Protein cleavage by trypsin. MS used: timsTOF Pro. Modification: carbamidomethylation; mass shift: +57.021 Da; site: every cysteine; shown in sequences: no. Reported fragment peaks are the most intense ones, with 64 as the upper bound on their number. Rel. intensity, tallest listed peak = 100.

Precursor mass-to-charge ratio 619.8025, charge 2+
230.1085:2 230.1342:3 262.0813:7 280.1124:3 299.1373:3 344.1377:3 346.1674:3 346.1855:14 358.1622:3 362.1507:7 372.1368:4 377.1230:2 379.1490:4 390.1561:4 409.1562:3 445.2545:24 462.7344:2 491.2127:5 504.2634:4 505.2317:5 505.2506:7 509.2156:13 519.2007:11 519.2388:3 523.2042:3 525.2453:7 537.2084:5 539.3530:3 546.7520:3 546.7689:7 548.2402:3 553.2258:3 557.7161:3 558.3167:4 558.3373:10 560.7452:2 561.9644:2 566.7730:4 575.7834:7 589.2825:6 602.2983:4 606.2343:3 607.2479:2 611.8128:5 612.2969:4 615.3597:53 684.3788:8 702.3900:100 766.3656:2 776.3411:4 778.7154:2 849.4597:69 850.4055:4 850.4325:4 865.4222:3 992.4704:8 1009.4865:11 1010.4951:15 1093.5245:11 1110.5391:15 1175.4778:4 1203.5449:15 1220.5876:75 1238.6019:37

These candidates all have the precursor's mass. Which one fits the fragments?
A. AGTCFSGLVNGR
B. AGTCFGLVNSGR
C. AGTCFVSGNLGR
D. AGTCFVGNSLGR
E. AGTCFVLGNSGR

Candidate A.

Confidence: 99%
Peak annotations:
346.1855,y3
445.2545,y4
558.3373,y5
615.3597,y6
702.3900,y7
849.4597,y8
1009.4865,y9
505.2506,y9 2+
1110.5391,y10
537.2084,b5
684.3788,y7-H2O
992.4704,y9-NH3
1093.5245,y10-NH3
546.7689,y10-H2O 2+
372.1368,b4-H2O
519.2007,b5-H2O
606.2343,b6-H2O
776.3411,b8-H2O
509.2156,a5
1238.6019,p
409.1562,internal TCF